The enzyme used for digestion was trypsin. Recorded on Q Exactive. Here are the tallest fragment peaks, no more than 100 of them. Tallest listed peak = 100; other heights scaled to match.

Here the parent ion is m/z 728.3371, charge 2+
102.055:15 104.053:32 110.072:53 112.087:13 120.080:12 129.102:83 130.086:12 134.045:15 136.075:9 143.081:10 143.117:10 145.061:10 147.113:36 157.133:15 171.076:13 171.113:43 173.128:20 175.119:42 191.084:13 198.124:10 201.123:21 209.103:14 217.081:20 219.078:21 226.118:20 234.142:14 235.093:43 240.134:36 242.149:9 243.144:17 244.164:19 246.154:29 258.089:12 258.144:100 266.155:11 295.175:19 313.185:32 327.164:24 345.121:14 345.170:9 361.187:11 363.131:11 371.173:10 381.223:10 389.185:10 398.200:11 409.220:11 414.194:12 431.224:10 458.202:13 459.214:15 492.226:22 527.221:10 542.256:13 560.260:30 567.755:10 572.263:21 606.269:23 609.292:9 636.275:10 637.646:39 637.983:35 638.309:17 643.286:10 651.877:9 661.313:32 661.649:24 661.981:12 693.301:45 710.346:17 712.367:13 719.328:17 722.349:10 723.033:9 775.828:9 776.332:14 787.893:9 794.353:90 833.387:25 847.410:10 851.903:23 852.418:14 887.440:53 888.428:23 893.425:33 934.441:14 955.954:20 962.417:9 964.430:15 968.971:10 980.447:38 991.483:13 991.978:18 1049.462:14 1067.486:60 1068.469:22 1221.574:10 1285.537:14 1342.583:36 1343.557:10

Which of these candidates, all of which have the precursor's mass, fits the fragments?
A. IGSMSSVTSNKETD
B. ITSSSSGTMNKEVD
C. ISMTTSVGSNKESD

Best fit: A
b and y ion matches: 17 for A, 4 for B and 3 for C.

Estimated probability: 99%
Assigned peaks:
imm(E) 102.06
imm(M) 104.05
y1 134.05
a2 143.12
b2 171.11
y2-H2O 217.08
y2 235.09
b3-H2O 240.13
b3 258.14
a4 361.19
internal-GSMS 363.13
b4-H2O 371.17
b4 389.19
internal-TSNK 431.22
b5-H2O 458.20
y4 492.23
y5 606.27
y12++ 643.29
y6 693.30
p-H2O++ 719.33
y7-H2O 776.33
y7 794.35
y8 893.43
b10 964.43
y9 980.45
y10-H2O 1049.46
y10 1067.49
b12 1221.57
y12 1285.54
y13 1342.58